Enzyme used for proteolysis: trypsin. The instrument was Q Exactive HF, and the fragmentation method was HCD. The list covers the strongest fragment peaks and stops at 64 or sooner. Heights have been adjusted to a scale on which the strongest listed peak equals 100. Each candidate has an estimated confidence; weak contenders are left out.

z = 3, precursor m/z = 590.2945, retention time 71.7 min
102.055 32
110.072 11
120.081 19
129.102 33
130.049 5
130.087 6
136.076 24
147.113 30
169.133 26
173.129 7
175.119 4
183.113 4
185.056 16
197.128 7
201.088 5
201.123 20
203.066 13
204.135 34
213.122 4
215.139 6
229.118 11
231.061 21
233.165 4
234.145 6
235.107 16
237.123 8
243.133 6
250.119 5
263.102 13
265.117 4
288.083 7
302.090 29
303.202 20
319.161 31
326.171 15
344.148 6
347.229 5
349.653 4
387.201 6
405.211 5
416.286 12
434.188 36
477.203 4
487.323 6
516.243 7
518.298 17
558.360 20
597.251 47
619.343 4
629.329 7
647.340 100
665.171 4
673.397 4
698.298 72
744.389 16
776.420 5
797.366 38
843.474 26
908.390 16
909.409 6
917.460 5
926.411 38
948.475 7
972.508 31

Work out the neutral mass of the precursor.
1767.862 Da, which is the difference m/z − 1.00728 multiplied by 3.

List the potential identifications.
KFEIEPVEVTYDDGK
Certainty: very high, 99%
Also possible: none close

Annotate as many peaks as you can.
imm. E (102.055) | imm. F (120.081) | y1-H2O (129.102) | y1-NH3 (130.087) | imm. Y (136.076) | y1 (147.113) | internal-PV-CO (169.133) | internal-VT-CO (173.129) | internal-VT-H2O (183.113) | internal-PV (197.128) | internal-VT (201.123) | internal-DD-CO (203.066) | y2 (204.135) | internal-EI-CO (215.139) | internal-VE (229.118) | internal-DD (231.061) | internal-TY-CO (237.123) | internal-EI (243.133) | internal-TY (265.117) | internal-DDG (288.083) | y3 (319.161) | internal-EPV (326.171) | y6++ (349.653) | b3-H2O (387.201) | b3 (405.211) | y4 (434.188) | b4 (518.298) | y5 (597.251) | a5 (619.343) | b5-H2O (629.329) | b5 (647.340) | y6 (698.298) | b6 (744.389) | y7 (797.366) | y8 (926.411) | b8 (972.508)

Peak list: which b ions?
b3, b4, b5, b6 and b8.